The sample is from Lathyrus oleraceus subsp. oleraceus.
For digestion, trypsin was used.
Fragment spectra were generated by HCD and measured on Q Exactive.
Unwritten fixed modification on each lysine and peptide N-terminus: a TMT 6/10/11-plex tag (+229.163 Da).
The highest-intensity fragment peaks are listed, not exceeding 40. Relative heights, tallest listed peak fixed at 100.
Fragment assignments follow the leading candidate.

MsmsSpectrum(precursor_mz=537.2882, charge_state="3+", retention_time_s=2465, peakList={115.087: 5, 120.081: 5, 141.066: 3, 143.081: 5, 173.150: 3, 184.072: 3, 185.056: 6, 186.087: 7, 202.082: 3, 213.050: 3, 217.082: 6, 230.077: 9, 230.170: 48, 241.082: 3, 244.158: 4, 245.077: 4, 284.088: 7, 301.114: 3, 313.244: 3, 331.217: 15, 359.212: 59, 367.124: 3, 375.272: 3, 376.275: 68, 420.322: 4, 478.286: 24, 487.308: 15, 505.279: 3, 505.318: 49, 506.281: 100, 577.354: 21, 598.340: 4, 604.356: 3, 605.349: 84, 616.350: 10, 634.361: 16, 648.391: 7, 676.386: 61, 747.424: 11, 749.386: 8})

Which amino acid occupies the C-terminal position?
Lysine, i.e. K.

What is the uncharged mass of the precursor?
A neutral mass of 1608.843 Da follows from (m/z − 1.00728) × 3.

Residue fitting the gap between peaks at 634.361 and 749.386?
Gap of 115.025 observed, consistent with residue mass 115.027 for aspartate (D).

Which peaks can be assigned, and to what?
y1 +K = 376.275, y2 +E = 505.318, y3 +E = 634.361, y4 +D = 749.386, b1 +E = 359.212, b2 +F = 506.281, b3 +V = 605.349, b4 +A = 676.386, b5 +A = 747.424, y2-H2O = 487.308, y2-H2O²⁺ = 244.158, y3-H2O = 616.350, a1 = 331.217, a2 = 478.286, a3 = 577.354, a4 = 648.391, int(AA-CO) = 115.087, int(AA) = 143.081, int(AN) = 186.087, int(ND-CO) = 202.082, int(DE-CO) = 217.082, int(ND) = 230.077, int(DE) = 245.077, int(AND) = 301.114, imm(F) = 120.081, intact tag = 230.170

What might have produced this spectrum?
EFVAANDEEK [confident, 99%]

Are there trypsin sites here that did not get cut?
No missed cleavages.